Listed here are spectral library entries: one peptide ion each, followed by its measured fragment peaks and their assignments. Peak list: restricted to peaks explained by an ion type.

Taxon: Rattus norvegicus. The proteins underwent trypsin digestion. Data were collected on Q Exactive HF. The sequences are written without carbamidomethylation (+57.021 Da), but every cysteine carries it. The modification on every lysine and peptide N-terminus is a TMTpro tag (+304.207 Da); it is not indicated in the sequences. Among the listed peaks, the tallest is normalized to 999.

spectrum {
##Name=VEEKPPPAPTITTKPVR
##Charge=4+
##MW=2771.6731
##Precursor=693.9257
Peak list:
175.119;78 <y1>
305.214;101 <intact tag>
363.203;82 <int(PPPA)>
371.240;67 <y3>
404.283;99 <b1>
533.325;71 <b2>
662.368;121 <b3>
1005.637;127 <y6>
1066.676;97 <a4>
1094.670;797 <b4>
1191.723;202 <b5>
1316.822;633 <y9>
1387.860;76 <y10>
1428.871;52 <a8>
1456.865;277 <b8>
1484.912;500 <y11>
1581.965;889 <y12>
1654.964;63 <b10>
1679.017;999 <y13>
2111.320;85 <y14>
}
Estimated confidence: 99%

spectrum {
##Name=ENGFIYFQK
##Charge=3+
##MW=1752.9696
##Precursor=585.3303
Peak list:
120.081;876 <immonium F>
136.076;661 <immonium Y>
226.164;15 <y1²⁺>
249.160;24 <int(IY-CO)>
276.134;32 <int(FQ)>
277.155;12 <int(IY)>
283.144;119 <int(YF-CO)>
305.215;65 <intact tag>
311.139;25 <int(YF)>
355.214;12 <y3-NH3²⁺>
434.257;77 <b1>
451.320;458 <y1>
548.300;66 <b2>
561.370;38 <y2-H2O>
562.352;217 <y2-NH3>
577.328;24 <a3>
579.379;326 <y2>
605.322;519 <b3>
724.395;318 <a4>
726.447;257 <y3>
735.363;20 <b4-NH3>
752.390;999 <b4>
837.479;111 <a5>
848.448;15 <b5-NH3>
865.474;523 <b5>
872.483;16 <y4-NH3>
889.510;120 <y4>
1000.543;35 <a6>
1028.538;115 <b6>
}
Estimated confidence: 99%

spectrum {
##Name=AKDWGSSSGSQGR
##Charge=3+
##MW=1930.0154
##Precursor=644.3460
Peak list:
158.092;28 <y1-NH3>
175.119;67 <y1>
305.214;55 <intact tag>
376.252;31 <b1>
504.253;18 <y5>
555.333;25 <b4²⁺>
591.284;20 <y6>
678.317;36 <y7>
765.349;27 <y8>
822.370;103 <y9>
923.581;145 <b3>
990.439;18 <y10-H2O>
1008.449;479 <y10>
1123.476;84 <y11>
1166.682;19 <b5>
1253.712;31 <b6>
1340.745;20 <b7>
1427.782;21 <b8>
1484.799;27 <b9>
1553.824;19 <b10-H2O>
1555.776;53 <y12>
1571.825;36 <b10>
1931.022;999 <prec>
}
Estimated confidence: 99%

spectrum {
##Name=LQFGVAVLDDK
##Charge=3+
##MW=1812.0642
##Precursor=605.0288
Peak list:
120.081;496 <immonium F>
143.118;49 <int(VA-CO)>
171.113;32 <int(VA)>
305.215;107 <intact tag>
418.299;123 <b1>
451.320;328 <y1>
546.358;353 <b2>
566.348;190 <y2>
663.363;34 <y3-H2O>
681.374;358 <y3>
693.426;169 <b3>
750.448;999 <b4>
794.458;226 <y4>
821.522;76 <a5>
849.516;277 <b5>
893.526;46 <y5>
920.553;337 <b6>
1019.623;52 <b7>
}
Estimated confidence: 85%
Could also be: LQFGVAVIDDK, 15%

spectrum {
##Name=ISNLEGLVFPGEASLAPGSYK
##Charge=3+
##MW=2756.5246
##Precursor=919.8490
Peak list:
120.081;73 <immonium F>
136.076;101 <immonium Y>
155.082;61 <int(PG)>
226.119;66 <int(APG)>
242.114;28 <int(PGS)>
284.124;134 <int(PGE)>
305.215;30 <intact tag>
355.162;131 <int(PGEA)>
418.299;81 <b1>
431.192;29 <int(FPGE)>
442.193;44 <int(PGEAS)>
451.320;131 <y1>
614.384;81 <y2>
619.375;82 <b3>
701.416;73 <y3>
732.458;115 <b4>
758.438;112 <y4>
837.481;41 <y5-H2O>
855.490;999 <y5>
861.501;167 <b5>
926.528;208 <y6>
1003.612;75 <a7>
1031.607;479 <b7>
1039.611;27 <y7>
1102.681;30 <a8>
1126.646;36 <y8>
1130.676;514 <b8>
1249.750;42 <a9>
1277.745;371 <b9>
1480.797;54 <y12>
}
Estimated confidence: 99%